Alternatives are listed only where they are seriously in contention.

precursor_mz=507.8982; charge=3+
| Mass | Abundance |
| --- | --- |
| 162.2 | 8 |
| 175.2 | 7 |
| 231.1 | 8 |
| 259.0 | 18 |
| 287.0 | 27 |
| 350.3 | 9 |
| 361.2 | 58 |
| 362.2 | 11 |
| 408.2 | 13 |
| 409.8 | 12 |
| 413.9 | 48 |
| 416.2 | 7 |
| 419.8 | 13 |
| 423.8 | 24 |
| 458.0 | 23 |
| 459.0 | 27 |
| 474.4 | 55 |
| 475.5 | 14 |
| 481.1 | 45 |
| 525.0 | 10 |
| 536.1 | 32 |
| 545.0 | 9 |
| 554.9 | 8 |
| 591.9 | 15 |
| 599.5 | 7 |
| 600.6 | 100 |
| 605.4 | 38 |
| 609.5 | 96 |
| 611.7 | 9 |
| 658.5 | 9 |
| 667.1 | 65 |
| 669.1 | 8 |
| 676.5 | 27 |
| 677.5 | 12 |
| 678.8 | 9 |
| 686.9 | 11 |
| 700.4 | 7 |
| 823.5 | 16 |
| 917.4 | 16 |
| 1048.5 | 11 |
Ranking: {"(+42.01)-FDEQHFAMIGER": "65%"}
Measured neutral mass: 1520.673 Da
Interpreted peaks:
* 175.2 = y1 +R
* 361.2 = y3 +GE
* 474.4 = y4 +I
* 605.4 = y5 +M
* 676.5 = y6 +A
* 823.5 = y7 +F
* 481.1 = y8++ +H
* 545.0 = y9++ +Q
* 609.5 = y10++ +E
* 667.1 = y11++ +D
* 350.3 = b5++
* 423.8 = b6++ +F
* 917.4 = b7 +A
* 1048.5 = b8 +M
* 525.0 = b8++
* 416.2 = b3-H2O
* 162.2 = a1
* 362.2 = y3 13C
* 475.5 = y4 13C
* 677.5 = y6 13C

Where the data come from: The origin of the sample is Bacillus subtilis subsp. subtilis str. 168. The sample: strain: 168; material: cells; medium: LB; extract: anti-FLAG affinity pull-down, in-gel tryptic digest. Enzyme: trypsin. Instrument used: Q Exactive Plus. Expect fragment mass errors of up to 0.5 m/z.